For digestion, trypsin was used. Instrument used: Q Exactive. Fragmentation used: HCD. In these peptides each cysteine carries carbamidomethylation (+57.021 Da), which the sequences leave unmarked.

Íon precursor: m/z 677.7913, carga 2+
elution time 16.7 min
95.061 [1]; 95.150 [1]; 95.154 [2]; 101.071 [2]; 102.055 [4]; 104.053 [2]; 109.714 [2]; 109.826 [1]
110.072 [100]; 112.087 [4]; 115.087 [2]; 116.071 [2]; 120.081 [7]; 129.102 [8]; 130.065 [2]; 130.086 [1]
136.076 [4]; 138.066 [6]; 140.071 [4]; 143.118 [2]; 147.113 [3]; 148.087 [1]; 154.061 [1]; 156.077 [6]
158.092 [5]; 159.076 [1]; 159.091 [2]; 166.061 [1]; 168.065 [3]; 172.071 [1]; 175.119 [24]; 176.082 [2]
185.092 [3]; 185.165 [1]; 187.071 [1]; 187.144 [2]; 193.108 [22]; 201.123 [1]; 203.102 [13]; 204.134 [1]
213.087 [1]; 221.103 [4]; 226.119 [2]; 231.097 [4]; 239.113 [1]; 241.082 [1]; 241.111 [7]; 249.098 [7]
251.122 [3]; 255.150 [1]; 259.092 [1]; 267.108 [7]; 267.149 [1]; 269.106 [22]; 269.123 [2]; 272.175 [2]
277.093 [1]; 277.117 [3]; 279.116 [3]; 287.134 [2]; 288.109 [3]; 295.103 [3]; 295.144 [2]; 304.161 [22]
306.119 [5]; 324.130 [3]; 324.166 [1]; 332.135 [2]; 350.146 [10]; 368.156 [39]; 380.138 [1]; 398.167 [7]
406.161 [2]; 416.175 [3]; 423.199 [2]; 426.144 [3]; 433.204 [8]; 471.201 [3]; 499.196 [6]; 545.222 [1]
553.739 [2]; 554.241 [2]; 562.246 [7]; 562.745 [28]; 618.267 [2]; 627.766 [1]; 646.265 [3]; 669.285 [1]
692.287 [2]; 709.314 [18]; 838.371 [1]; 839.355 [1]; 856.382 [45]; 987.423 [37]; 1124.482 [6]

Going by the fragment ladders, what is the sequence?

The precursor's neutral mass is 1353.568 Da, given m/z 677.7913 and charge 2+.

y ladder from the C-terminus, baseline water + proton = 19.018:
y1 175.119: +156.101 = R
y2 304.161: +129.042 = E
y3 433.204: +129.043 = E
y4 562.246: +129.042 = E
y5 709.314: +147.068 = F
y6 856.382: +147.068 = F
y7 987.423: +131.041 = M
y8 1124.482: +137.059 = H
Delta mass, final y ion to intact peptide (MH+): 230.09 = perhaps E + T, or M + V (order unknown)

Series: b; read from: N-terminus; start: a proton (1.007):
b2 231.097: +230.090 = perhaps E + T, or M + V (order unknown)
b3 368.156: +137.059 = H
b4 499.196: +131.040 = M
b5 646.265: +147.069 = F

Reading, N- to C-terminus: [230.090]HMFFEEER (unresolved stretches are given as masses).

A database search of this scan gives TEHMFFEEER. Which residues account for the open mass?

TE weighs 230.090, for the gap of 230.090.
Total: 1353.566 Da calculated, 1353.568 Da from the precursor.

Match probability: 99%
Ions assigned: 110.07 imm(H), 856.38 y6, 368.16 b3, 987.42 y7, 562.75 y8++, 175.12 y1, 304.16 y2, 269.11 int. HM, 709.31 y5, 203.10 a2, 350.15 b3-H2O, 433.20 y3, 249.10 int. EH-H2O, 241.11 int. HM-CO, 120.08 imm(F), 562.25 y4, 267.11 int. EH, 499.20 b4, 1124.48 y8, 158.09 y1-NH3, 231.10 b2, 102.06 imm(E), 112.09 imm(R-NH3), 416.18 y3-NH3, 279.12 int. MF, 471.20 a4, 277.12 int. FE, 251.12 int. MF-CO, 646.27 b5, 287.13 y2-NH3, 104.05 imm(M), 554.24 y8-H2O++ isotope, 295.14 int. FF, 618.27 a5, 692.29 y5-NH3, 406.16 int. FEE, 553.74 y8-H2O++, 839.36 y6-NH3, 267.15 int. FF-CO, 241.08 int. EE-H2O, 259.09 int. EE, 545.22 y4-NH3, 239.11 int. EH-CO, 213.09 b2-H2O, 838.37 y6-H2O